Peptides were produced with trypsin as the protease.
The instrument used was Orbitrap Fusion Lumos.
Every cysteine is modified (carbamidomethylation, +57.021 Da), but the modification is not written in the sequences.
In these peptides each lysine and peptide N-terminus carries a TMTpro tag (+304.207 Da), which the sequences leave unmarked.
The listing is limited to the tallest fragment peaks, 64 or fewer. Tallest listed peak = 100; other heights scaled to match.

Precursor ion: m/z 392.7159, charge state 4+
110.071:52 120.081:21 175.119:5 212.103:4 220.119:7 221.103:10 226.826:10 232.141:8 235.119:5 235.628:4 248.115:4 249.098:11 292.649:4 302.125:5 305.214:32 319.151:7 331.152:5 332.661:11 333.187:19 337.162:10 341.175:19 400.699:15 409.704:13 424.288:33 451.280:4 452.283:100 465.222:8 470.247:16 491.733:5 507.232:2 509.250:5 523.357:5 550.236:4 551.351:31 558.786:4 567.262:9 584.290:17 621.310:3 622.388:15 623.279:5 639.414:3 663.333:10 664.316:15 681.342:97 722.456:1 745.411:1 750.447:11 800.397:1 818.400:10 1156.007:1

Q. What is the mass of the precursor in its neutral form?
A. 1566.834 Da, which is the difference m/z − 1.00728 multiplied by 4.

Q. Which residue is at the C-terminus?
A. Arginine [R].

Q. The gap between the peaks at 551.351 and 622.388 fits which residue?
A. Gap 71.037: alanine (A), residue mass 71.037.

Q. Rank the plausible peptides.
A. FVAQHPNHTGR
Confidence: 99%
Other possibilities: none

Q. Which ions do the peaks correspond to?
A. 175.119 [y(1)] | 232.141 [y(2)] | 333.187 [y(3)] | 470.247 [y(4)] | 235.628 [y(4)^2+] | 584.290 [y(5)] | 292.649 [y(5)^2+] | 681.342 [y(6)] | 341.175 [y(6)^2+] | 818.400 [y(7)] | 409.704 [y(7)^2+] | 509.250 [y(9)^2+] | 558.786 [y(10)^2+] | 452.283 [b(1)] | 551.351 [b(2)] | 622.388 [b(3)] | 750.447 [b(4)] | 567.262 [y(5)-17] | 663.333 [y(6)-18] | 664.316 [y(6)-17] | 332.661 [y(6)-17^2+] | 800.397 [y(7)-18] | 400.699 [y(7)-18^2+] | 465.222 [y(8)-17^2+] | 424.288 [a(1)] | 523.357 [a(2)] | 722.456 [a(4)] | 212.103 [internal PN] | 235.119 [internal HP] | 337.162 [internal AQH] | 507.232 [internal PNHTG] | 110.071 [imm H] | 120.081 [imm F] | 305.214 [tag ion]

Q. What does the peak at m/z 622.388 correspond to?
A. The signal at m/z 622.388 is annotated b(3): the first 3 residues (FVA), charge 1+.